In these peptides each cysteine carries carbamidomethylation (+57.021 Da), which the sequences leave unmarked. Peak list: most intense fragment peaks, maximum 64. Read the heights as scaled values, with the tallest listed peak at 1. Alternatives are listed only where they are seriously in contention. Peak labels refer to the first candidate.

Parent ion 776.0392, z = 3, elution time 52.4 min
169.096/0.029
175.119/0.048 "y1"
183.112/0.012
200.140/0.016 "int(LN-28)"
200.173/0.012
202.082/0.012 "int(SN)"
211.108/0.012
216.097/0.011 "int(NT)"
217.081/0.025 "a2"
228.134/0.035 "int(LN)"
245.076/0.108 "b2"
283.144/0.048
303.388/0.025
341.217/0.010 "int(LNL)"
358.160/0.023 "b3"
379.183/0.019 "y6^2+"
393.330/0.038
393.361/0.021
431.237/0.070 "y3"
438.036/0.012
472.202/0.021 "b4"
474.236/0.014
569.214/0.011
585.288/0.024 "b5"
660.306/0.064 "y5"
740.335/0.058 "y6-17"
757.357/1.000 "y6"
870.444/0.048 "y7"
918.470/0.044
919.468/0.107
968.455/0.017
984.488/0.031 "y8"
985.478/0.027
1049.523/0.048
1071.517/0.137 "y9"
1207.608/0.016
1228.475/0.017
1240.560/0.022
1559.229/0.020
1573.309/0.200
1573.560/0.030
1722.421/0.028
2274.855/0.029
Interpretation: DELNLNTNNNLSNIPNDQQR
Confidence: confident
PTMs: none
Monoisotopic mass: 2325.0945 Da
Explained intensity: 68%
Bond coverage: 11 of 19
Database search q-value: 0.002
Protein's organism: Schistosoma mansoni
Neutral mass: 2325.096 Da
Peptide ends: one end was not made by the enzyme
Residues whose order the peaks leave open: D1-E2, N6-L11, N16-D17

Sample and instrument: The origin of the sample is Schistosoma mansoni. Sample conditions: material: esophageal fragment of adult worm; time: adult, 45 days after mouse infection. Protease for the digest: trypsin. Mass spectrometer: Q Exactive HF.